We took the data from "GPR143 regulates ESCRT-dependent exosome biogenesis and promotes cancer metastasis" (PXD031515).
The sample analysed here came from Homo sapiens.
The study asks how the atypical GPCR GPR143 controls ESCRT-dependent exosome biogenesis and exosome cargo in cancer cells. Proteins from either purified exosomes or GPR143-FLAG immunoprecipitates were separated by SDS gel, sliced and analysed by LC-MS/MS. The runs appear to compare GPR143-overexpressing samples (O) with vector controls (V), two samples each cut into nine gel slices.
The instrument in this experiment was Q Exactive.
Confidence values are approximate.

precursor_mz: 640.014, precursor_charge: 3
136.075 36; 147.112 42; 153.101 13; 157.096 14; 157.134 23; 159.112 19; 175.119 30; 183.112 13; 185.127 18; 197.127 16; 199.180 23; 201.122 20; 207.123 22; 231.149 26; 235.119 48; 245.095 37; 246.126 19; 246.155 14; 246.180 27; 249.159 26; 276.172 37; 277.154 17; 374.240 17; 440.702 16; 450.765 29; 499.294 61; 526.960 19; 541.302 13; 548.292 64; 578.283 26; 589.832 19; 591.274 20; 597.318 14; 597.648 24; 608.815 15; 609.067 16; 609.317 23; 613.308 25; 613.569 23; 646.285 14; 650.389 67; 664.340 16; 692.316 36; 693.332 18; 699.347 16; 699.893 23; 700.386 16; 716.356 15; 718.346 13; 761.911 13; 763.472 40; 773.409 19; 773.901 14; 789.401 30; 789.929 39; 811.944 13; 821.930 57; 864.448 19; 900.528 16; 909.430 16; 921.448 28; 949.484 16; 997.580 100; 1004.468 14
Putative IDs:
1) KFPM[+15.9949]SQSVPHIYIQVK: 0.99
Modifications: oxidation on M4; Elemental formula: C89H140N22O23S; Monoisotopic mass: 1917.0182 Da; Matched intensity: 61%; Order not fixed by the main ion series: S5-V8
Peak identities: 997.58 = y8; 650.39 = y5; 548.29 = y14^3+; 499.29 = y8^2+; 821.93 = y14^2+; 235.12 = internal PH; 147.11 = y1; 763.47 = y6; 789.93 = y14-64^2+; 276.17 = b2; 245.10 = internal PM[+15.9949]; 136.08 = Imm-Y; 450.77 = y7^2+; 921.45 = b8; 246.18 = y2; 578.28 = b10^2+; 249.16 = internal IY-28; 597.65 = y15^3+ isotope; 699.89 = y12^2+; 207.12 = internal PH-28; 773.41 = y13^2+; 277.15 = internal IY; 374.24 = y3; 900.53 = y7; 197.13 = internal VP; 700.39 = y12^2+ isotope; 716.36 = b12^2+; 597.32 = y15^3+; 646.29 = internal PM[+15.9949]SQSV; 773.90 = y13^2+ isotope